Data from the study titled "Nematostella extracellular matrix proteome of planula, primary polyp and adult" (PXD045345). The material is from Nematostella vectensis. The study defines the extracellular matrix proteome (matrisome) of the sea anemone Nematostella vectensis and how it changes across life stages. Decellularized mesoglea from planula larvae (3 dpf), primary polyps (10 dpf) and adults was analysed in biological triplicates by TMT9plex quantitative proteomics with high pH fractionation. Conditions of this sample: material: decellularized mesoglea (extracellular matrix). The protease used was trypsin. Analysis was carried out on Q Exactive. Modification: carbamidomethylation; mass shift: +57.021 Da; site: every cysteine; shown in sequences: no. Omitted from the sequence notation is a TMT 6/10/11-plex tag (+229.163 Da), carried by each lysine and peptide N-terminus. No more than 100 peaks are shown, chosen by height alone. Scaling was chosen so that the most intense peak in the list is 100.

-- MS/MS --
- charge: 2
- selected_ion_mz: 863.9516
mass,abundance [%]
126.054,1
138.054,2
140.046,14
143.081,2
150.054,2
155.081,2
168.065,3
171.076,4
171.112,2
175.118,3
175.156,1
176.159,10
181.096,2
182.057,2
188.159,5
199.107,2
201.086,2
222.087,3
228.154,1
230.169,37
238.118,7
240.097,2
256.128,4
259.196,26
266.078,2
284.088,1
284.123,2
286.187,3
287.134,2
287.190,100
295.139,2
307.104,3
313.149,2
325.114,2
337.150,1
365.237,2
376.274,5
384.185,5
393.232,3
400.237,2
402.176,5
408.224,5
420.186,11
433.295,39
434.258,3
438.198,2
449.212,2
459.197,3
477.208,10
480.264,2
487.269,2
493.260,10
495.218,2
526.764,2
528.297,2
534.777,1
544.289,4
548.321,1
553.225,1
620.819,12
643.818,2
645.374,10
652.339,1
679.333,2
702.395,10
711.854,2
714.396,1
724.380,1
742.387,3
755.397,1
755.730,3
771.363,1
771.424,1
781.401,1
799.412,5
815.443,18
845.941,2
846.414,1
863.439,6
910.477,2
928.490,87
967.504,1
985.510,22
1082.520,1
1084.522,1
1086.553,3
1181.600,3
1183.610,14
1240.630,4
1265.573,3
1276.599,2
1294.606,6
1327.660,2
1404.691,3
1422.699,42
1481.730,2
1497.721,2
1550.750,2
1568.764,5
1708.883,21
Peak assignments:
| m/z | ion |
|---|---|
| 376.274 | y1 +K |
| 433.295 | y2 +G |
| 548.321 | y3 +D |
| 645.374 | y4 +P |
| 702.395 | y5 +G |
| 815.443 | y6 +P(+15.99) |
| 928.490 | y7 +P(+15.99) |
| 985.510 | y8 +G |
| 493.260 | y8^2 |
| 1086.553 | y9 +T |
| 1183.610 | y10 +P |
| 1240.630 | y11 +G |
| 620.819 | y11^2 |
| 1327.660 | y12 +S |
| 287.190 | b1 +G |
| 400.237 | b2 +P(+15.99) |
| 487.269 | b3 +S |
| 544.289 | b4 +G |
| 742.387 | b6 +PT |
| 799.412 | b7 +G |
| 1082.520 | b10 +P(+15.99)P(+15.99)G |
| 1294.606 | b12 +PD |
| 910.477 | y7-H2O |
| 967.504 | y8-H2O |
| 534.777 | y9-H2O^2 |
| 1422.699 | y13-H2O |
| 711.854 | y13-H2O^2 |
| 724.380 | b6-H2O |
| 781.401 | b7-H2O |
| 1276.599 | b12-H2O |
| 259.196 | a1 |
| 714.396 | a6 |
| 143.081 | internal GP(+15.99)-CO |
| 155.081 | internal GP |
| 171.076 | internal GP(+15.99) |
| 171.112 | internal PT-CO |
| 181.096 | internal PT-H2O |
| 199.107 | internal PT |
| 201.086 | internal P(+15.99)S |
| 238.118 | internal GPT-H2O |
| 256.128 | internal GPT |
| 284.123 | internal GP(+15.99)P(+15.99) |
| 313.149 | internal GPTG |
| 553.225 | internal P(+15.99)P(+15.99)GPDG |
| 230.169 | whole tag |
Sequence: GP(+15.99)SGPTGP(+15.99)P(+15.99)GPDGK, strong, 90%
Precursor error: -3.1 ppm
Share of listed intensity explained: 73%
Species: Nematostella vectensis
Measured neutral mass: 1725.889 Da
Order not fixed by the main ion series: none